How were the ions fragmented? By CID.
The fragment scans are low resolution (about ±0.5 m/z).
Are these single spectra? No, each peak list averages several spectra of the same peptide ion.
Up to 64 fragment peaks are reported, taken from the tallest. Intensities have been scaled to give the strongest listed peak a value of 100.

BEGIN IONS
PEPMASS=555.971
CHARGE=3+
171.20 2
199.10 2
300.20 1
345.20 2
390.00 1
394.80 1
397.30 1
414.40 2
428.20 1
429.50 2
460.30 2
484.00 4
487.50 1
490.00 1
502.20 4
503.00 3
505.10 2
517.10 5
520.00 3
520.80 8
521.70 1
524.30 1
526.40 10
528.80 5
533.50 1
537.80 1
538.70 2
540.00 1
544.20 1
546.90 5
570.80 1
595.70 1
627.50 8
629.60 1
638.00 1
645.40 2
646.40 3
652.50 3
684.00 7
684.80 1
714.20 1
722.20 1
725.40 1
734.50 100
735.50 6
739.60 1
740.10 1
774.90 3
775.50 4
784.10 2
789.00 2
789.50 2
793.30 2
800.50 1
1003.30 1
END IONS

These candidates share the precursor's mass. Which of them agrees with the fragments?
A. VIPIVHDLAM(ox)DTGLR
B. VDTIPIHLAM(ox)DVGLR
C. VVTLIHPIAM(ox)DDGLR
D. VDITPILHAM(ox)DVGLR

C - VVTLIHPIAM(ox)DDGLR.

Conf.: 0.99
Fragment matches:
199.10,b2
345.20,y3
502.20,y9++
526.40,b5
627.50,y11++
645.40,b6-H2O
652.50,b12-H2O++
684.00,y12++
734.50,y13++
774.90,y14-H2O++
784.10,y14++
793.30,y7